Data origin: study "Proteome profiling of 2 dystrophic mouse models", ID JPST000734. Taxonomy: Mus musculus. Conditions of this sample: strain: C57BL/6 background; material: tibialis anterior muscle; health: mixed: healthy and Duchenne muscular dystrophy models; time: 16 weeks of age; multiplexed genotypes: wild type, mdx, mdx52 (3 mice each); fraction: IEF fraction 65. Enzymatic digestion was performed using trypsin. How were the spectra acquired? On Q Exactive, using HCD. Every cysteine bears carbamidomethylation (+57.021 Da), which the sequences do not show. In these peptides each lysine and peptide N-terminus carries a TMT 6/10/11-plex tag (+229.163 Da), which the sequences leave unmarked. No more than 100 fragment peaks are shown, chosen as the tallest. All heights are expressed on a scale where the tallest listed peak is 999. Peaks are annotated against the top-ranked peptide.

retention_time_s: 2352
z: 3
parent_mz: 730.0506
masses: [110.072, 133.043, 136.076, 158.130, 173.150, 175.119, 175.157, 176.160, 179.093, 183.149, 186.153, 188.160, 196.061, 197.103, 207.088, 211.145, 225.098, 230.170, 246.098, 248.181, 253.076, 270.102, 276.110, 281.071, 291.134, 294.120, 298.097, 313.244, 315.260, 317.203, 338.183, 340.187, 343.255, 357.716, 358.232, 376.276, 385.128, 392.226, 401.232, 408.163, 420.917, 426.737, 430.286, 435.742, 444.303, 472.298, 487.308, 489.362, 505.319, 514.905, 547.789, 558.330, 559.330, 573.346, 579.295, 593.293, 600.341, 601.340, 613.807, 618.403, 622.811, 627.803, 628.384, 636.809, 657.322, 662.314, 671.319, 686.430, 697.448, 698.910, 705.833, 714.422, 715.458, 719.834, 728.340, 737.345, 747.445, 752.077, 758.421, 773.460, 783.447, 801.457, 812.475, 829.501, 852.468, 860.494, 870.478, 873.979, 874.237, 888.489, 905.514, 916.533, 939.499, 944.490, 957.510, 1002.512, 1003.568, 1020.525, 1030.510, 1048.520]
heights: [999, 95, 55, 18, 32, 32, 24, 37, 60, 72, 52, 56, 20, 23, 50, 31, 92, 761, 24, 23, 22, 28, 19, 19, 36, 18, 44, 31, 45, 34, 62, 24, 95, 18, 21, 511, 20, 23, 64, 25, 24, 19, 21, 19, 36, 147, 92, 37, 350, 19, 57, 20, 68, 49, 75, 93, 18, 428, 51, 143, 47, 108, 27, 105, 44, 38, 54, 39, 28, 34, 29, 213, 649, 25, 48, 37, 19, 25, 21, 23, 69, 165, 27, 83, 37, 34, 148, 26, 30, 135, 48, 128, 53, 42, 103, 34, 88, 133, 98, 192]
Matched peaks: 376.28 (y1), 505.32 (y2), 618.40 (y3), 715.46 (y4), 358.23 (y4++), 829.50 (y5), 916.53 (y6), 1003.57 (y7), 343.26 (b1), 472.30 (b2), 601.34 (b3), 714.42 (b4), 801.46 (b5), 888.49 (b6), 1048.52 (b7), 593.29 (b8++), 636.81 (b9++), 737.35 (b11++), 487.31 (y2-H2O), 697.45 (y4-H2O), 812.48 (y5-NH3), 783.45 (b5-H2O), 870.48 (b6-H2O), 1030.51 (b7-H2O), 627.80 (b9-H2O++), 671.32 (b10-H2O++), 728.34 (b11-H2O++), 315.26 (a1), 444.30 (a2), 573.35 (a3), 686.43 (a4), 773.46 (a5), 860.49 (a6), 1020.53 (a7), 183.15 (int(PL-CO)), 197.10 (int(HS-CO)), 207.09 (int(HS-H2O)), 211.15 (int(PL)), 225.10 (int(HS)), 270.10 (int(CH-CO)), 298.10 (int(CH)), 340.19 (int(PLE)), 385.13 (int(SCH)), 110.07 (imm H), 133.04 (imm C(cam)), 230.17 (whole tag)
Sequence: LEEISSCHSSNPLEK (confident)
PTMs: only the fixed ones; Chemical formula: C87[13C]8H156N22[15N]2O32S; Mass error: +2.4 ppm; Bonds covered: 14 of 14; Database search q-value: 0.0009; Source protein: Myosin light chain kinase family member 4 (Mylk4, Q5SUV5); Residues: 7-21